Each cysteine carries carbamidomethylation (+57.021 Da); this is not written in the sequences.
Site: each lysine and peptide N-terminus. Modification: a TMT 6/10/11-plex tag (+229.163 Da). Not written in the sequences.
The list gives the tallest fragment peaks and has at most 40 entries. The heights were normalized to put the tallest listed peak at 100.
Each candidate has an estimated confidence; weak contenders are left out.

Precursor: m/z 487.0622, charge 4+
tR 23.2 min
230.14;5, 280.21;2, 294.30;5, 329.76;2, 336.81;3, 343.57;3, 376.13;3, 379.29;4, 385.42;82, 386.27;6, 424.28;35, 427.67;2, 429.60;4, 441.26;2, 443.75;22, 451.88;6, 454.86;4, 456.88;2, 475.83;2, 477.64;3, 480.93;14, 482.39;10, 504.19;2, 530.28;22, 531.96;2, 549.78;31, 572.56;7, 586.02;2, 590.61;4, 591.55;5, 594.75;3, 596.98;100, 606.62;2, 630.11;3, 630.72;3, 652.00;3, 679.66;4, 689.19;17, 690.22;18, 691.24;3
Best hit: KVAEPDNKK
Reliability: secure
Precursor error: +0.9 ppm
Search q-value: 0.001
Order not shown by the fragments: K1-E4, P5-D6, N7-K8
Identified fragments:
230.14;5 = unknown, 280.21;2 = unknown, 294.30;5 = unknown, 329.76;2 = unknown, 336.81;3 = unknown, 343.57;3 = unknown, 376.13;3 = y1, 379.29;4 = unknown, 385.42;82 = unknown, 386.27;6 = unknown, 424.28;35 = y3²⁺, 427.67;2 = unknown, 429.60;4 = unknown, 441.26;2 = unknown, 443.75;22 = b4²⁺, 451.88;6 = unknown, 454.86;4 = unknown, 456.88;2 = unknown, 475.83;2 = unknown, 477.64;3 = unknown, 480.93;14 = unknown, 482.39;10 = unknown, 504.19;2 = unknown, 530.28;22 = y5²⁺, 531.96;2 = unknown, 549.78;31 = b6²⁺, 572.56;7 = unknown, 586.02;2 = unknown, 590.61;4 = unknown, 591.55;5 = unknown, 594.75;3 = unknown, 596.98;100 = unknown, 606.62;2 = unknown, 630.11;3 = unknown, 630.72;3 = unknown, 652.00;3 = unknown, 679.66;4 = unknown, 689.19;17 = unknown, 690.22;18 = unknown, 691.24;3 = unknown

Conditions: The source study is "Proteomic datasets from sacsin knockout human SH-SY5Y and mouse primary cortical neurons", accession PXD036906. The sample is from Mus musculus. Enzyme used for proteolysis: trypsin. Fragmentation was carried out by CID. Low-resolution MS/MS; allow 0.5 m/z on fragment masses.